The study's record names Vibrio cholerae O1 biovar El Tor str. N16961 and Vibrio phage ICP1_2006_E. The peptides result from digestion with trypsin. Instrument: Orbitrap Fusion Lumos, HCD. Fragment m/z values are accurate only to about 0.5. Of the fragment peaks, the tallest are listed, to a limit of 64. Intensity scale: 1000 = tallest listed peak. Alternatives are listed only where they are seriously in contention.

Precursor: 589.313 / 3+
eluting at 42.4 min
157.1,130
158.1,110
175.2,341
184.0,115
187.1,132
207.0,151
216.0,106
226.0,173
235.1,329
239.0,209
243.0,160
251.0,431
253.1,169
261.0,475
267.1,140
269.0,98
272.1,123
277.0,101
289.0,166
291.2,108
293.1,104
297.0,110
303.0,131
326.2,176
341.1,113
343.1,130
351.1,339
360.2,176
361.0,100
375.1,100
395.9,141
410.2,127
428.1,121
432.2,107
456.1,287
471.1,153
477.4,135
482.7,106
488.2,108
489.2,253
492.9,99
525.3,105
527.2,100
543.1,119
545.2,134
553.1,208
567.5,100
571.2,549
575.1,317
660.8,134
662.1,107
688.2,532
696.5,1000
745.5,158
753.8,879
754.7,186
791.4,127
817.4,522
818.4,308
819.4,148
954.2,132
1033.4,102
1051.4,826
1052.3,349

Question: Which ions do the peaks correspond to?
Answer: y1-H2O (157.1) | y1 (175.2) | b2-NH3 (243.0) | y2 (303.0) | y3-NH3 (343.1) | y9^3+ (351.1) | y3 (360.2) | b3 (375.1) | b4-H2O (428.1) | y4-NH3 (471.1) | y4 (488.2) | y5 (575.1) | y11^2+ (660.8) | y6 (688.2) | y12^2+ (696.5) | y13^2+ (753.8) | y7 (817.4) | y7 iso1 (818.4) | y9 (1051.4) | y9 iso1 (1052.3)

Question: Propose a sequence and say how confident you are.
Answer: MKDALRPHELSQGQR, 99%

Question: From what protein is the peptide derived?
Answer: Uncharacterized protein ORF127 (ORF127, F1D1F0, Vibrio phage), residues 46 to 60.

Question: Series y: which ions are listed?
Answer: y1, y2, y3, y4, y5, y6, y7, y9, y11, y12 and y13.

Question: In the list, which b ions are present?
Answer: b3.

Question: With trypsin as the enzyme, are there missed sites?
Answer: The number of missed sites is 1: after K2.